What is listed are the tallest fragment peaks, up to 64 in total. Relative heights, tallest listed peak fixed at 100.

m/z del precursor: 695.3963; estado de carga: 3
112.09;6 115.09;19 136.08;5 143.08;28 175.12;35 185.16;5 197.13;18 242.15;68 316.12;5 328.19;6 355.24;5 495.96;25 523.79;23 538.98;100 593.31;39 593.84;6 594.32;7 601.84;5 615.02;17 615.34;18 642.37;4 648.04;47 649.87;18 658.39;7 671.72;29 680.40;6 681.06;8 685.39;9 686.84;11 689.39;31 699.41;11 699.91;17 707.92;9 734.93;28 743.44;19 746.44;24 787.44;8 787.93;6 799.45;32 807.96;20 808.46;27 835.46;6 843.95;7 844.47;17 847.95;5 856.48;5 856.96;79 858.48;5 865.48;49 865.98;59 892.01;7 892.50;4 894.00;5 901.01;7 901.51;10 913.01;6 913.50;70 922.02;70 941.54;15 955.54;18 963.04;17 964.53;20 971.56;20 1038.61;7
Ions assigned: 175.12 is y(1)+ +R, 593.31 is y(5)+, 523.79 is y(9)++, 601.84 is y(10)++ +R, 658.39 is y(11)++ +I, 707.92 is y(12)++ +V, 743.44 is y(13)++ +A, 807.96 is y(14)++ +E, 865.48 is y(15)++ +D, 922.02 is y(16)++ +L, 615.02 is y(16)+++, 971.56 is y(17)++ +V, 648.04 is y(17)+++, 671.72 is y(18)+++ +A, 143.08 is b(2)+ +AA, 242.15 is b(3)+ +V, 355.24 is b(4)+ +L, 1038.61 is b(10)+, 746.44 is b(14)++, 955.54 is b(18)++, 649.87 is y(11)-NH3++, 699.41 is y(12)-NH3++, 734.93 is y(13)-NH3++, 799.45 is y(14)-NH3++, 856.48 is y(15)-H2O++, 856.96 is y(15)-NH3++, 913.01 is y(16)-H2O++, 913.50 is y(16)-NH3++, 963.04 is y(17)-NH3++, 115.09 is a(2)+, 689.39 is precursor-H2O+++, 316.12 is DEA internal, 328.19 is VLD internal, 112.09 is imm R-NH3, 136.08 is imm Y, 699.91 is y(12)-NH3++ isotope, 808.46 is y(14)++ isotope, 865.98 is y(15)++ isotope
Peptide candidates:
1. AAVLDEAVIRPLSRPYSAR, probability 99%
PTMs: none; Formula: C92H154N28O27; Error: +6.4 ppm; Intensity explained: 74%; Bond coverage: 12 of 18; Order not fixed by the main ion series: P11-R14, P15-A18

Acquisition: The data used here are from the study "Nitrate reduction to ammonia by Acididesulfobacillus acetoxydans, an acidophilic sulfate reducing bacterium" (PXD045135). The analysed material came from Acididesulfobacillus acetoxydans. The sample: strain: DSM 29876; material: cells; medium: anoxic basal medium with glycerol and yeast extract; time: mid-exponential phase; treatment: sulfate as electron acceptor (20 mM sulfate). Protease used: trypsin. The measurements used Orbitrap Exploris 480 as the mass spectrometer and HCD for fragmentation.